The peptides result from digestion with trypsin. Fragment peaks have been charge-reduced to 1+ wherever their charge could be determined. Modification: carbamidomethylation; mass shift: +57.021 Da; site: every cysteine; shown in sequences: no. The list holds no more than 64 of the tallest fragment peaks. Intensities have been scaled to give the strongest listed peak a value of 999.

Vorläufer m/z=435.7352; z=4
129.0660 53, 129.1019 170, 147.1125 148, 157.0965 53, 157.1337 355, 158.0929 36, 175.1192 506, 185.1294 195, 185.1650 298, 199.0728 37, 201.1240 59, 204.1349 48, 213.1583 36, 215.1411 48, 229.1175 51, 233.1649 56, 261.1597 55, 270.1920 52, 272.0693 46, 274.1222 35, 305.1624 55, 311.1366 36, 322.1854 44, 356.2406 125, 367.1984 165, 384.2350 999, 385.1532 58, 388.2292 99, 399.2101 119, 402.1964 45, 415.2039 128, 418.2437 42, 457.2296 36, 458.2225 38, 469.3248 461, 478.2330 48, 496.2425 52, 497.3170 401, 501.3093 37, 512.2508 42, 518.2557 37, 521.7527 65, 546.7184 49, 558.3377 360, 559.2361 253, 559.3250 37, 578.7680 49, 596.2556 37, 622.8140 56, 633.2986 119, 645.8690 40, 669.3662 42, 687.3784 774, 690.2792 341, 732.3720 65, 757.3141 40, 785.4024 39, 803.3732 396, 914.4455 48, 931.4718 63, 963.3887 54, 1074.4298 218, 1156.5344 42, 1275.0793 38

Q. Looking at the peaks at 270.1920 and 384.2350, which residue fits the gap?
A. Gap 114.0430: asparagine (N), residue mass 114.0429.

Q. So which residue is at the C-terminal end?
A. Lysine (K).

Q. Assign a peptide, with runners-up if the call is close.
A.
1. RLNLPSQQAVHEYGK 0.99

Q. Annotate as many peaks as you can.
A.
ion	m/z
y1-18	129.1019
y1	147.1125
y2	204.1349
b2	270.1920
a3	356.2406
y3	367.1984
b3	384.2350
y11^3	415.2039
y8-18^2	457.2296
a4	469.3248
y4-18	478.2330
y4	496.2425
b4	497.3170
y9-17^2	521.7527
y5	633.2986
b12^2	687.3784
y6	732.3720
y7-18	785.4024
y8-17	914.4455
y8	931.4718